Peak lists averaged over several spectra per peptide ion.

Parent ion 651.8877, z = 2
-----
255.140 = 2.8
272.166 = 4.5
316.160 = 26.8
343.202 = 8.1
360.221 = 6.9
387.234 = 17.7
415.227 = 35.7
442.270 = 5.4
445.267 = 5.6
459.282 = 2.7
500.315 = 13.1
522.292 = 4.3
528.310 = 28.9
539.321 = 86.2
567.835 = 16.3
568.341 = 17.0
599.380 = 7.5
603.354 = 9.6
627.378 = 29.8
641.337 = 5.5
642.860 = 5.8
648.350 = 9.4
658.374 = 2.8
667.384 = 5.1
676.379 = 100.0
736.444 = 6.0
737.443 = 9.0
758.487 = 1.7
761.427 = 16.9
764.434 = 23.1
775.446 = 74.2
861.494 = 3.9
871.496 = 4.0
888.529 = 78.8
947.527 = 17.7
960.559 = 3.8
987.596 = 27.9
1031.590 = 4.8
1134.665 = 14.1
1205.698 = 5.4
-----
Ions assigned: [(272.166, "y2"), (343.202, "y3"), (442.270, "y4"), (539.321, "y5"), (676.379, "y6"), (775.446, "y7"), (888.529, "y8"), (987.596, "y9"), (1134.665, "y10"), (567.835, "y10++"), (1205.698, "y11"), (603.354, "y11++"), (316.160, "b3"), (415.227, "b4"), (528.310, "b5"), (627.378, "b6"), (764.434, "b7"), (861.494, "b8"), (960.559, "b9"), (1031.590, "b10"), (255.140, "y2-NH3"), (522.292, "y5-NH3"), (871.496, "y8-NH3"), (387.234, "a4"), (500.315, "a5"), (599.380, "a6"), (736.444, "a7"), (360.221, "int. FVL"), (568.341, "y10++ 13C")]
ID: PAFVLVHPVAPR (99%)
Molecular formula: C63H99N17O13

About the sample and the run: Species of origin: Zea mays. Fragmentation type: CID.